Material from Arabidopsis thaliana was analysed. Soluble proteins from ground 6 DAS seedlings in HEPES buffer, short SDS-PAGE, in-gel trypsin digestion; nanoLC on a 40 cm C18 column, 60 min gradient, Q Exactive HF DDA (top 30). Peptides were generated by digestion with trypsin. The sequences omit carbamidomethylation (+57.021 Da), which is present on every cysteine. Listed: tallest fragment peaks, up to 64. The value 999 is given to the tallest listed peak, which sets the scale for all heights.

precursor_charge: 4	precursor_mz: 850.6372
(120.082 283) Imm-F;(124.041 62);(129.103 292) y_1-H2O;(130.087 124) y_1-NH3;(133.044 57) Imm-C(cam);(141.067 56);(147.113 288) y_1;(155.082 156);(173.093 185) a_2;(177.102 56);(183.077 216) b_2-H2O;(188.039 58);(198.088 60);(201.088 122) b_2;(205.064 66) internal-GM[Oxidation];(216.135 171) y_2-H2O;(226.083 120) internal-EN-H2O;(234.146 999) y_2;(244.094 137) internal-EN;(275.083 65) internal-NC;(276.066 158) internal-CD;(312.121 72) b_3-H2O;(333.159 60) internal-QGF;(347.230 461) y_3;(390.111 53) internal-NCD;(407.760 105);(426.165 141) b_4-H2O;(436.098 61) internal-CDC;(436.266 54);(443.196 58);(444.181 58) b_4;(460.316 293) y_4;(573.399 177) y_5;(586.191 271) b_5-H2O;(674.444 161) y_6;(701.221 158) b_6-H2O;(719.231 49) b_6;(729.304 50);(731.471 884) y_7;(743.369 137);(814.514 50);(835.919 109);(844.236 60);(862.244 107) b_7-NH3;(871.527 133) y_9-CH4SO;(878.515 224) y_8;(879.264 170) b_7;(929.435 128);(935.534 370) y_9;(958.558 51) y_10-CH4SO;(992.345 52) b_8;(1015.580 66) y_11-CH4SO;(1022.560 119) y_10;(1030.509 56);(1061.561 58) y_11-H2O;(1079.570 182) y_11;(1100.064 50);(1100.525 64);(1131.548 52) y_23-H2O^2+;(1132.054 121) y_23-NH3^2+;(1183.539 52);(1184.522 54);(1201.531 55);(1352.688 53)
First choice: EAENCDCLQGFQVCHSLGGGTGSGM[Oxidation]GTLLISK (confidence 99%)
Chemical formula: C138H223N41O51S4; Precursor error: +5.8 ppm; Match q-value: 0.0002; Neutral mass: 3398.520 Da; Residues the ladder does not order: E1-A2, E3-N4, C5-D6, Q9-T21